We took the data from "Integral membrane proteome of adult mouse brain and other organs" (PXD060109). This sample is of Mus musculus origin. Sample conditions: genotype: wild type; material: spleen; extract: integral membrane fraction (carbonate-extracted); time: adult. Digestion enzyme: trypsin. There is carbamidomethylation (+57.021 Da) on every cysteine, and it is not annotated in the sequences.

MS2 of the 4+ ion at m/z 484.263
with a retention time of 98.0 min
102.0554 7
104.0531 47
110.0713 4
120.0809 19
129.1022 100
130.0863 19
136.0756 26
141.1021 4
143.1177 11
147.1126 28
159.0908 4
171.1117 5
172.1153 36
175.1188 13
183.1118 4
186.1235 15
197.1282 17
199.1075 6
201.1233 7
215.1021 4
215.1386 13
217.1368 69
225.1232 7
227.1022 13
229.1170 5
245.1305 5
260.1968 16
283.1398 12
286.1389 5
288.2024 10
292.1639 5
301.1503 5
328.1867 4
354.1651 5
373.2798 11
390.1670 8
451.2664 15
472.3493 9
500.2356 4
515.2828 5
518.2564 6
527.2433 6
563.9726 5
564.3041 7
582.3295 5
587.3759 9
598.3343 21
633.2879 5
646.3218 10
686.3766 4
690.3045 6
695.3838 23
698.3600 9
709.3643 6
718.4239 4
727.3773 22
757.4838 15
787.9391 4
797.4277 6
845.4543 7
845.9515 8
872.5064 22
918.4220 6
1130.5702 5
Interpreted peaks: y1 (147.1126) | y2 (260.1968) | y3 (373.2798) | y4 (472.3493) | y5 (587.3759) | y7 (757.4838) | y8 (872.5064) | y12++ (695.3838) | y14++ (787.9391) | y15++ (845.4543) | y15+++ (563.9726) | b2 (245.1305) | y1-H2O (129.1022) | y1-NH3 (130.0863) | y12-H2O++ (686.3766) | a2 (217.1368) | int IDG (286.1389) | int DGK (301.1503) | int LDV (328.1867) | int PEY (390.1670) | int KPEY (518.2564) | int PEYKN[+0.9840] (633.2879) | int PEYKN[+0.9840]G (690.3045) | imm. E (102.0554) | imm. M (104.0531) | imm. Y (136.0756) | y15+++ 13C (564.3041) | y15++ 13C (845.9515)
Putative peptide: MIDGKPEYKN[+0.9840]GLDVLLK
ID confidence: firm, 99%
Mods: deamidation on N10 | Formula: C87H144N20O27S | Cleavages seen: 10 of 16